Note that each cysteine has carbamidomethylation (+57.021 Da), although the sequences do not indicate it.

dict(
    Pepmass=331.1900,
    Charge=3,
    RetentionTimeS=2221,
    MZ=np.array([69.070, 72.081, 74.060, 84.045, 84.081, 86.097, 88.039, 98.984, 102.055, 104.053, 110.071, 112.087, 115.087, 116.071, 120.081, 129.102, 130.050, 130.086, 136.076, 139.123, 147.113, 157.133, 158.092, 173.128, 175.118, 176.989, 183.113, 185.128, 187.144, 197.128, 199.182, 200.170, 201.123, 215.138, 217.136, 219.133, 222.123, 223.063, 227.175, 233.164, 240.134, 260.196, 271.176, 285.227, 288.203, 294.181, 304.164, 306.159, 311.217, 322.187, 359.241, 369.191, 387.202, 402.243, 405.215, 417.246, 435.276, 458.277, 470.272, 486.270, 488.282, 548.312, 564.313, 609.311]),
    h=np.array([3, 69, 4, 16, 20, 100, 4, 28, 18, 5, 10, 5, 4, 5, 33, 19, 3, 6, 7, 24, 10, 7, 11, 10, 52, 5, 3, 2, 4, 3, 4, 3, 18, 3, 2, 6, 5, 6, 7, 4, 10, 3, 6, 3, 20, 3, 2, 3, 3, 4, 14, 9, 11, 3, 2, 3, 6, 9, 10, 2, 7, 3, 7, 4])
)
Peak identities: imm(V) (72.081), imm(E-H2O) (84.045), imm(K-NH3) (84.081), imm(L/I) (86.097), a1 (102.055), imm(R-NH3) (112.087), imm(F) (120.081), internal AL-CO (157.133), y1-NH3 (158.092), y1 (175.118), internal AL (185.128), b2-H2O (240.134), y2-NH3 (271.176), y2 (288.203), y5++ (294.181), y3 (359.241), b3-H2O (387.202), b3 (405.215), y4-H2O (470.272), b4-H2O (486.270), y4 (488.282)
Peptide candidates:
1) EKFVEALR (high, 99%)
Molecular formula: C45H74N12O13; Intensity explained: 60%; Bonds covered: 5 of 7; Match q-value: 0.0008; Neutral mass: 990.548 Da; Residues whose order the peaks leave open: E1-F3

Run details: This sample is of Schistosoma mansoni origin. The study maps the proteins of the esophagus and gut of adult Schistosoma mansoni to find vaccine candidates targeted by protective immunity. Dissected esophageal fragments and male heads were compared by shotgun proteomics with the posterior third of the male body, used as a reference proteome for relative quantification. Proteins were cut into peptides with trypsin.